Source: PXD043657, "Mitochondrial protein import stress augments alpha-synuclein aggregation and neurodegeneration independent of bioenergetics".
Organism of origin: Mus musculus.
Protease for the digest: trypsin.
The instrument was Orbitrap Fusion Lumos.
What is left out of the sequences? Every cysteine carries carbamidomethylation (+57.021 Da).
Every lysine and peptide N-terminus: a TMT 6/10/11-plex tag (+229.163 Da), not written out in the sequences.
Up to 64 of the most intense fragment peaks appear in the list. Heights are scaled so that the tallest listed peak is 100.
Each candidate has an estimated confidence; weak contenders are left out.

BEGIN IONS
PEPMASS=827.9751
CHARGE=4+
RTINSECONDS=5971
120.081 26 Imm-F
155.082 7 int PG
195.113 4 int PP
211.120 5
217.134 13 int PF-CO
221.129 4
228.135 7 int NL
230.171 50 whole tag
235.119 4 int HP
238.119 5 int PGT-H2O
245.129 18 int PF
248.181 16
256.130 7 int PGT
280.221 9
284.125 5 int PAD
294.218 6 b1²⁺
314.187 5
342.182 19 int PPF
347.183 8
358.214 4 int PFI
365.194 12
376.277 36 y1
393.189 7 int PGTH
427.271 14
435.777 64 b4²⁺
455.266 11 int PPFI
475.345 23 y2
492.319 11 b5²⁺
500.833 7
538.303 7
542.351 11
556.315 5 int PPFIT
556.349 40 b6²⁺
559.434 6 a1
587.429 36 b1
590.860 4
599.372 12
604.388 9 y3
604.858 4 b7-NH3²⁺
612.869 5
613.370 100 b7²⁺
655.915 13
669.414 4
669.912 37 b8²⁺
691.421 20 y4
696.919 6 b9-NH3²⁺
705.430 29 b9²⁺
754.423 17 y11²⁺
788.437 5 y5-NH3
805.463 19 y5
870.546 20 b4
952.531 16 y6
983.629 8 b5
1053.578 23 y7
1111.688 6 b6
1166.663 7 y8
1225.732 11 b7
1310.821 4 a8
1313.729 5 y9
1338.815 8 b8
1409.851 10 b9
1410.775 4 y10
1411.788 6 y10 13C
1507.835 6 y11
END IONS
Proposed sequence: KPADLQNLAPGTHPPFITFNSEVK (99%)
Modified residues: only the fixed ones
Molecular formula: C144[13C]12H245N34[15N]3O41
Cleavages seen: 18 of 23
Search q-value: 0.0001
Taxon: Mus musculus
Measured neutral mass: 3307.871 Da
Residues whose order the peaks leave open: P2-D4, P10-H13